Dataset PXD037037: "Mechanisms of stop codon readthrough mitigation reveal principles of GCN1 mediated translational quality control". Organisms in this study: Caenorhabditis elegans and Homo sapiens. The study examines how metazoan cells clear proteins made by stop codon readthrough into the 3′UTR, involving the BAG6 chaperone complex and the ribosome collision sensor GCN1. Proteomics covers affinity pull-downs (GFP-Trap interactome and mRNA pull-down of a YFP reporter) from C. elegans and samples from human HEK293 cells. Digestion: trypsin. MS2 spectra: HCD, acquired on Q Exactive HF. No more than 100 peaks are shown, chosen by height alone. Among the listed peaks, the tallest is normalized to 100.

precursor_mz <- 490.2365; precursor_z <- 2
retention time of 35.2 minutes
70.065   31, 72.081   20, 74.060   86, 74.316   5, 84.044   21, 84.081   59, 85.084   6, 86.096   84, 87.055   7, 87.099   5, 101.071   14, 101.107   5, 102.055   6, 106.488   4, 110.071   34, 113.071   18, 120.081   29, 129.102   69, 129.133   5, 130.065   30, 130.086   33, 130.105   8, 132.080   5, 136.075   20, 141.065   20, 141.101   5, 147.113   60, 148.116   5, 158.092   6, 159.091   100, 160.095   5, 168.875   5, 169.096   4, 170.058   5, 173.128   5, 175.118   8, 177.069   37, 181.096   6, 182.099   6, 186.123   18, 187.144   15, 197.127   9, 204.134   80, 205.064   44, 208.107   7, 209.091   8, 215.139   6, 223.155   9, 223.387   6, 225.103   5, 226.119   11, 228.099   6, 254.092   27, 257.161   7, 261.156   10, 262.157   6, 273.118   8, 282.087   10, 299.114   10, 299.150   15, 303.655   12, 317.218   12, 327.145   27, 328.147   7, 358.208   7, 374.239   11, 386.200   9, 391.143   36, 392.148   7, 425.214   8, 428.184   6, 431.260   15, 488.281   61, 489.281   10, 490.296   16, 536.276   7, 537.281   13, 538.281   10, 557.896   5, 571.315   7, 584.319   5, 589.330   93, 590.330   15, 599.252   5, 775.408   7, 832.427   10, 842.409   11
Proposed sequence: M(+15.99)GWTGGGLGK
Match probability: 99%
Modifications: oxidation on M1; Formula: C42H66N12O13S; Monoisotopic mass: 978.4593 Da; Mass error: -0.9 ppm; Bonds covered: 9 of 9; Protein: NF-kappa-B-repressing factor (NKRF, O15226); Organism: Homo sapiens
Interpreted peaks:
- y1+ +K, 147.113
- y2+ +G, 204.134
- y3+ +L, 317.218
- y4+ +G, 374.239
- y5+ +G, 431.260
- y6+ +G, 488.281
- y7+ +T, 589.330
- y8+ +W, 775.408
- y9+ +G, 832.427
- b2+ +M(+15.99)G, 205.064
- b3+ +W, 391.143
- y1-H2O+, 129.102
- y1-NH3+, 130.086
- y2-H2O+, 186.123
- y7-H2O+, 571.315
- b2-CH4SO+, 141.065
- b3-CH4SO+, 327.145
- b7-CH4SO+, 599.252
- a2+, 177.069
- internal TGGG, 273.118
- Imm-T, 74.060
- Imm-K-NH3, 84.081
- Imm-L/I, 86.096
- Imm-K, 101.107
- Imm-W, 159.091
- Imm-K-NH3 isotope, 85.084
- Imm-L/I isotope, 87.099
- y1+ isotope, 148.116
- Imm-W isotope, 160.095
- b3-CH4SO+ isotope, 328.147
- b3+ isotope, 392.148
- y6+ isotope, 489.281
- y7+ isotope, 590.330